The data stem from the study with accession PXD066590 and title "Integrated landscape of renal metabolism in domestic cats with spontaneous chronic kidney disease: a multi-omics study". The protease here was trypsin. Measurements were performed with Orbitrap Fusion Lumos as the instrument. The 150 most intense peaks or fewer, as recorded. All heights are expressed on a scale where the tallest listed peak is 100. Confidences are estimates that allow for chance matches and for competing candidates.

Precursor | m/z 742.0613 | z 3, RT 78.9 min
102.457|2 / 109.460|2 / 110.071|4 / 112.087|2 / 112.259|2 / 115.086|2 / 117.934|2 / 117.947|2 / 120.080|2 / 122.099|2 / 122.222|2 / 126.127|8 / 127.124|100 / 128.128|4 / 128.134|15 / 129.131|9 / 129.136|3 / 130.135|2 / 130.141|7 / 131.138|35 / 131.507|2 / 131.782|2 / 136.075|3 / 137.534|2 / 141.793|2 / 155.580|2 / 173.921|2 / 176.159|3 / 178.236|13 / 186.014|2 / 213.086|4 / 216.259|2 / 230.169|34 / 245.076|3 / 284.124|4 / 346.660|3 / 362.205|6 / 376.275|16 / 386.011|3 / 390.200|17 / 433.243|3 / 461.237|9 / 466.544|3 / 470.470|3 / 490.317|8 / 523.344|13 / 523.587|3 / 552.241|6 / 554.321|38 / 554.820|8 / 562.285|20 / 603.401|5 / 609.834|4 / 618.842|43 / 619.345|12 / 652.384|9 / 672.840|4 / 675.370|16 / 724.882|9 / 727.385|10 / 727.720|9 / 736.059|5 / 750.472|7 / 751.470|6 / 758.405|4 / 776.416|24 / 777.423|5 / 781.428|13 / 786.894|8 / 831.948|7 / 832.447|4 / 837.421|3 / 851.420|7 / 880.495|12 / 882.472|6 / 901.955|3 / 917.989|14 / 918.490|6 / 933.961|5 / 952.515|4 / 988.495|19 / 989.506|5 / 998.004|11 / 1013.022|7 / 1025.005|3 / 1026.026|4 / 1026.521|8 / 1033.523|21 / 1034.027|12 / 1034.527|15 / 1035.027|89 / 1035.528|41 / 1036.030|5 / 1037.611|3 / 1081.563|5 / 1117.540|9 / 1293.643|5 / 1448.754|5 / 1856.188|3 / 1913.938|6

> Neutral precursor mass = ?
The neutral mass is 2223.162 Da, from (m/z − 1.00728) × 3.

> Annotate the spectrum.
y1	376.275
y2	523.344
y3	652.384
y4	781.428
y5	880.495
y7++	554.321
y8++	618.842
y10	1448.754
y10++	724.882
y12++	831.948
y13++	882.472
y14++	917.989
b1	390.200
b2	461.237
b3	562.285
b4	675.370
b5	776.416
b7	988.495
b8	1117.540
b10++	672.840
b12++	786.894
b13++	851.420
y8-H2O++	609.834
b5-H2O	758.405
a1	362.205
a2	433.243
precursor-H2O+++	736.059
int. PD	213.086
int. DE	245.076
Imm-R-NH3	112.087
Imm-F	120.080
whole tag	230.169
reporter	126.127
reporter	127.124
reporter	128.128
reporter	128.134
reporter	129.131
reporter	129.136
reporter	130.135
reporter	130.141
reporter	131.138
y7++ isotope	554.820
y8++ isotope	619.345
b5 isotope	777.423
y12++ isotope	832.447
y14++ isotope	918.490
b7 isotope	989.506

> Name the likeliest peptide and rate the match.
(tmt)-C(cam)ATITPDEARVEEFK(tmt), 0.99

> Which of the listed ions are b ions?
b1, b2, b3, b4, b5, b7, b8, b10, b12 and b13.

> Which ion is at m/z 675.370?
The peak at m/z 675.370 is b4: the first 4 residues (CATI), charge 1+.